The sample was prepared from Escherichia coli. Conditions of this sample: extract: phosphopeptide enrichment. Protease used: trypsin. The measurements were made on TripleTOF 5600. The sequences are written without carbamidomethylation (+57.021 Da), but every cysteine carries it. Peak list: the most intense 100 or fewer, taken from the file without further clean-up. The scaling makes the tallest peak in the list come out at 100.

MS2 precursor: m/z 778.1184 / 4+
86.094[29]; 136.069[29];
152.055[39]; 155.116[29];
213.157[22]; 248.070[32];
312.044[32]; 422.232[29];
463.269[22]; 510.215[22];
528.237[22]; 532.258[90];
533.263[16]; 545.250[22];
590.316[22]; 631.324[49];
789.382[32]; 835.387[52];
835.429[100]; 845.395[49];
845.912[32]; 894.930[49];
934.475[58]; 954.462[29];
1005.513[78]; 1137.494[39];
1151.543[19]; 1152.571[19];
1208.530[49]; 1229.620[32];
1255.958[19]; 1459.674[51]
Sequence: GVCDLADKYDALVMVDDSHAVGFVGENGR
Match probability: 90%
PTMs: only the fixed ones | Molecular formula: C132H205N37O46S2 | Theoretical neutral mass: 3108.4281 Da | Precursor mass error: +5.3 ppm | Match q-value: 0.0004 | Source protein: 2-amino-3-ketobutyrate coenzyme A ligase (kbl, P0AB78) | Taxon: Escherichia coli | Observed mass: 3108.444 Da
Fragment assignments:
  86.094 imm(L/I)
  532.258 y5
  533.263 y5 M+1
  545.250 b5
  631.324 y6
  835.429 y8
  845.395 y16^2
  894.930 y17^2
  934.475 y9
  1005.513 y10
  1137.494 b10
  1208.530 b11
  1229.620 y12
  1459.674 y14